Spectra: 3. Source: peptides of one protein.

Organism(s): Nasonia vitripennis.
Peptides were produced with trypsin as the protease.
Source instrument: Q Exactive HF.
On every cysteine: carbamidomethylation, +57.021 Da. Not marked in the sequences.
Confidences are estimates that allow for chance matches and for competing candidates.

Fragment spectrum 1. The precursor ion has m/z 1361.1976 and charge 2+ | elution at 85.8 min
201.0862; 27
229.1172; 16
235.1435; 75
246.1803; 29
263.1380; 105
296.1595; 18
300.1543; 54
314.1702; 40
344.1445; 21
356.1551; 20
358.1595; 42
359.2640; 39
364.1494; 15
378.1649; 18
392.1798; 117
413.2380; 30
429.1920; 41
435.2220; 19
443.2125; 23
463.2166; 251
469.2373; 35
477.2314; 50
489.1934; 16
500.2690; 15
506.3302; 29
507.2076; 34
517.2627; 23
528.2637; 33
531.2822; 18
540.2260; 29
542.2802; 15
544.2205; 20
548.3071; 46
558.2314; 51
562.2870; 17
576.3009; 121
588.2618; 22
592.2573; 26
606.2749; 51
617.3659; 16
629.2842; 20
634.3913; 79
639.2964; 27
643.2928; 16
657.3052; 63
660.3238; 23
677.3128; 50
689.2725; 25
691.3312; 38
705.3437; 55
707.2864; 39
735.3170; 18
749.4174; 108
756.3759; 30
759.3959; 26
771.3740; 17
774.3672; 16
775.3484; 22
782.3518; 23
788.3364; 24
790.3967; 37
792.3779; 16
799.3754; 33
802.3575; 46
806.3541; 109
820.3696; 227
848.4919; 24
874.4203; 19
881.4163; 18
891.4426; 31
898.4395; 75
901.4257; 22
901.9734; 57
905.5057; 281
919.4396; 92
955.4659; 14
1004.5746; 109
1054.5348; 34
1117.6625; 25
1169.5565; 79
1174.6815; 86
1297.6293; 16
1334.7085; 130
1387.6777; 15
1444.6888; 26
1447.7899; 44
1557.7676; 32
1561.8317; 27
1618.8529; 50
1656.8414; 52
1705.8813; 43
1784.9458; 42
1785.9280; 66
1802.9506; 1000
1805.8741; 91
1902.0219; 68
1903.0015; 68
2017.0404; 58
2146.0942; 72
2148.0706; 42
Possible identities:
#1 YVEAIEDVPSGNICGLVGVDQFLVK, 99%
Fragment matches: 201.0862 (internal EA); 229.1172 (internal VE); 235.1435 (a2); 246.1803 (y2); 263.1380 (b2); 296.1595 (internal EAI-H2O); 300.1543 (internal VEA); 314.1702 (internal EAI); 344.1445 (internal EDV); 356.1551 (internal PSGN); 358.1595 (internal IED); 359.2640 (y3); 392.1798 (b3); 413.2380 (internal VEAI); 435.2220 (a4); 443.2125 (internal EAIE); 463.2166 (b4); 469.2373 (internal PSGNI); 506.3302 (y4); 548.3071 (a5); 576.3009 (b5); 617.3659 (y5-NH3); 634.3913 (y5); 705.3437 (b6); 749.4174 (y6); 792.3779 (a7); 802.3575 (b7-H2O); 820.3696 (b7); 848.4919 (y7); 891.4426 (a8); 901.4257 (b8-H2O); 901.9734 (y17 2+); 905.5057 (y8); 919.4396 (b8); 1004.5746 (y9); 1117.6625 (y10); 1174.6815 (y11); 1334.7085 (y12); 1387.6777 (b13); 1447.7899 (y13); 1561.8317 (y14); 1618.8529 (y15); 1705.8813 (y16); 1784.9458 (y17-H2O); 1785.9280 (y17-NH3); 1802.9506 (y17); 1902.0219 (y18); 2017.0404 (y19); 2146.0942 (y20)

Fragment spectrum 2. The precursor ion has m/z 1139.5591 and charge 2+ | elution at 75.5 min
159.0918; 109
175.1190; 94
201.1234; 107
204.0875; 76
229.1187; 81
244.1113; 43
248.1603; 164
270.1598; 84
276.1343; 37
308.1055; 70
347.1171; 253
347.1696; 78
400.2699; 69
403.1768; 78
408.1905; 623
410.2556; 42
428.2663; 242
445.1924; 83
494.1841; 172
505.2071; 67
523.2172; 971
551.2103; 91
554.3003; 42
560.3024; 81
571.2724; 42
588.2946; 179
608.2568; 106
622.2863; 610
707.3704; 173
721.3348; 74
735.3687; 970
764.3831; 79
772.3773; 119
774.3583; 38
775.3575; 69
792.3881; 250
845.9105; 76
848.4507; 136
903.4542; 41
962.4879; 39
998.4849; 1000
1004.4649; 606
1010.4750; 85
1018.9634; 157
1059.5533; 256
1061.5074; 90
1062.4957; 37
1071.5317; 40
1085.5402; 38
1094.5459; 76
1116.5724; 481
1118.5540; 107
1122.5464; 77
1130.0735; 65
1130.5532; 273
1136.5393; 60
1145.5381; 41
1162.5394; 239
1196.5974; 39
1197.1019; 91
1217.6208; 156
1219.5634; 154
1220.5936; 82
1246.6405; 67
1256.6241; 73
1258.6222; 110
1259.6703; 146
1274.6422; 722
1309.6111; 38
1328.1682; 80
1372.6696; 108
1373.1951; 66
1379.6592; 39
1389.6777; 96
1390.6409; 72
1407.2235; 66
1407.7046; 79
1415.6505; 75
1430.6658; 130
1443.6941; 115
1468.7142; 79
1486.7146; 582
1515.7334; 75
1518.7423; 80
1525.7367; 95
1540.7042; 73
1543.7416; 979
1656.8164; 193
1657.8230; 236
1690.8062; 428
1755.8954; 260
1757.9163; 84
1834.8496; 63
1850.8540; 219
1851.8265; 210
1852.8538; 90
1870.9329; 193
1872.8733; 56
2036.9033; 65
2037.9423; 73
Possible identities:
#1 KIWCFGPDGTGPNILVDCTK, 99%
Fragment matches: 159.0918 (immonium W); 248.1603 (y2); 308.1055 (internal CF); 347.1171 (internal WC); 400.2699 (a3); 408.1905 (y3); 410.2556 (b3-H2O); 428.2663 (b3); 494.1841 (internal WCF); 505.2071 (y4-H2O); 523.2172 (y4); 551.2103 (internal WCFG); 560.3024 (a4); 571.2724 (b4-NH3); 588.2946 (b4); 622.2863 (y5); 707.3704 (a5); 735.3687 (b5); 772.3773 (b14 2+); 775.3575 (b6-NH3); 792.3881 (b6); 845.9105 (y16 2+); 848.4507 (y7); 962.4879 (y8); 1004.4649 (b8); 1018.9634 (y18 2+); 1059.5533 (y9); 1061.5074 (b9); 1116.5724 (y10); 1130.5532 (parent-H2O 2+); 1162.5394 (b10); 1217.6208 (y11); 1219.5634 (b11); 1256.6241 (y12-H2O); 1274.6422 (y12); 1389.6777 (y13); 1430.6658 (b13); 1468.7142 (y14-H2O); 1486.7146 (y14); 1515.7334 (a14); 1525.7367 (b14-H2O); 1543.7416 (b14); 1656.8164 (b15); 1657.8230 (b15 isotope); 1690.8062 (y16); 1755.8954 (b16); 1850.8540 (y17); 1870.9329 (b17); 2036.9033 (y18)

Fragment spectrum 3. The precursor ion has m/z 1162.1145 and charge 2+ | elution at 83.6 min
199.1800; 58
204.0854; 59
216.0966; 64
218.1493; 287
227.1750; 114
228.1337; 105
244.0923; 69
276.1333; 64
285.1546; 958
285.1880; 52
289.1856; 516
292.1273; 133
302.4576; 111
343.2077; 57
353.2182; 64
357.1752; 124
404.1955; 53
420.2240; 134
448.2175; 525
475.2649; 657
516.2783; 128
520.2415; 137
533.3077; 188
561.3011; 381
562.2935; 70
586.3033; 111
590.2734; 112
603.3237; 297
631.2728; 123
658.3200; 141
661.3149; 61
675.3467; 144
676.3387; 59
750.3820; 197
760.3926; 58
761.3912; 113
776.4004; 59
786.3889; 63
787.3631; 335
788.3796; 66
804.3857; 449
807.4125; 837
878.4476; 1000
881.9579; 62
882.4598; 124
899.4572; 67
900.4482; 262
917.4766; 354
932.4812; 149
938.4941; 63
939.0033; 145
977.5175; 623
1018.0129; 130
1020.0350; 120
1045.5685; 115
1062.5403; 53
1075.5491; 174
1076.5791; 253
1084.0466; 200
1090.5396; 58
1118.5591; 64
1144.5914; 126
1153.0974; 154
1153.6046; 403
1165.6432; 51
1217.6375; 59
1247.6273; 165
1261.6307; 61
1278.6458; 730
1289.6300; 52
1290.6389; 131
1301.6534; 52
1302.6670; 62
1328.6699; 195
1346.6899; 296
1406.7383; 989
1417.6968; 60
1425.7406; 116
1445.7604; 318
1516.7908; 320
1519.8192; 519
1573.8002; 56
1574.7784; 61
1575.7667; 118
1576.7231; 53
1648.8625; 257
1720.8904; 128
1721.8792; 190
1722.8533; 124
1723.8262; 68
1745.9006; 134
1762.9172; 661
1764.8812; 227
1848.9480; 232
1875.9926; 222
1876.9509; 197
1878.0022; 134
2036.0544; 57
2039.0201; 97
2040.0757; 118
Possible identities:
#1 GVQYLNEIKDSVVAGFQWAAK, 90%
Fragment matches: 216.0966 (internal NE-CO); 218.1493 (y2); 228.1337 (internal VQ); 244.0923 (internal NE); 276.1333 (internal FQ); 285.1546 (b3); 289.1856 (y3); 292.1273 (internal QY); 357.1752 (internal LNE); 420.2240 (a4); 448.2175 (b4); 475.2649 (y4); 520.2415 (internal YLNE); 533.3077 (a5); 561.3011 (b5); 586.3033 (y5-NH3); 603.3237 (y5); 658.3200 (b6-NH3); 675.3467 (b6); 750.3820 (y6); 787.3631 (b7-NH3); 804.3857 (b7); 807.4125 (y7); 878.4476 (y8); 881.9579 (y16 2+); 882.4598 (y16 2+ isotope); 899.4572 (b8-H2O); 900.4482 (b8-NH3); 917.4766 (b8); 938.4941 (y17 2+); 977.5175 (y9); 1018.0129 (b18 2+); 1020.0350 (y18 2+); 1045.5685 (b9); 1075.5491 (y19-NH3 2+); 1076.5791 (y10); 1084.0466 (y19 2+); 1153.0974 (parent-H2O 2+); 1153.6046 (parent-H2O 2+ isotope); 1247.6273 (b11); 1261.6307 (y12-NH3); 1278.6458 (y12); 1328.6699 (b12-H2O); 1346.6899 (b12); 1406.7383 (y13); 1445.7604 (b13); 1516.7908 (b14); 1519.8192 (y14); 1573.8002 (b15); 1648.8625 (y15); 1720.8904 (b16); 1721.8792 (b16 isotope); 1762.9172 (y16); 1848.9480 (b17); 1875.9926 (y17)

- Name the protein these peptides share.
  Tr-type G domain-containing protein (A0A7M7G7I0).

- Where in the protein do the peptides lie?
  YVEAIEDVPSGNICGLVGVDQFLVK (443-467), KIWCFGPDGTGPNILVDCTK (634-653), GVQYLNEIKDSVVAGFQWAAK (654-674).

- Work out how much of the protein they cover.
  8% coverage, from 66 of 844 residues.